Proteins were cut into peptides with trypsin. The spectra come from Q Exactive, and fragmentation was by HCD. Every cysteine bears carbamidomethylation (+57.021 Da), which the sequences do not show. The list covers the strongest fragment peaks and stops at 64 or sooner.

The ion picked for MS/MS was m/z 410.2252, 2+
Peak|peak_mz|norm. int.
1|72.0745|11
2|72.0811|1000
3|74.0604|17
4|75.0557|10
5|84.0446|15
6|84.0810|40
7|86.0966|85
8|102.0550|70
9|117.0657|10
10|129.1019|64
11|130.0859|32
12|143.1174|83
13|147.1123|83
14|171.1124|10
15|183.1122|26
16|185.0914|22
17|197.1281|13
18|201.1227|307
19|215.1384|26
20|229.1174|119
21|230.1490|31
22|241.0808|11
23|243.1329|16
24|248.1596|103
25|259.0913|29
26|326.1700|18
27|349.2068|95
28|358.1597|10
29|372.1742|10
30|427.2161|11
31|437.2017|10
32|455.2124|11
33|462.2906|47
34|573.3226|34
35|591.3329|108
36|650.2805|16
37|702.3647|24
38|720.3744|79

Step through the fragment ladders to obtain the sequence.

The uncharged mass of the precursor at m/z 410.2252 (2+) is 818.436 Da.

Reading the y ions from the C-terminus, with water plus a proton (19.018) as the start:
y1 147.1123: +128.0945 = K
y2 248.1596: +101.0473 = T
y3 349.2068: +101.0472 = T
y4 462.2906: +113.0838 = L/I
y5 591.3329: +129.0423 = E
y6 720.3744: +129.0415 = E
From the last y ion to the whole peptide (MH+): 99.07 = V

b series, read from the N-terminus, starting from a proton (1.007):
b2 229.1174: +228.1101 = tentatively D + L/I, or E + V, or M + P, order unknown
b3 358.1597: +129.0423 = E

Peptide: VEELTTK | calculated mass: 818.439 Da. These steps cannot tell L from I.

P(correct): 99%
Peak assignments:
ion	m/z
y1	147.11
y2	248.16
y3	349.21
y4	462.29
y5	591.33
y6	720.37
b2	229.12
b3	358.16
y1-H2O	129.10
y1-NH3	130.09
y2-H2O	230.15
y5-H2O	573.32
y6-H2O	702.36
a2	201.12
internal LT-H2O	197.13
internal LT	215.14
internal EE-H2O	241.08
internal EL	243.13
internal EE	259.09
internal EEL	372.17
imm(V)	72.08
imm(T)	74.06
imm(E-H2O)	84.04
imm(K-NH3)	84.08
imm(L/I)	86.10
imm(E)	102.06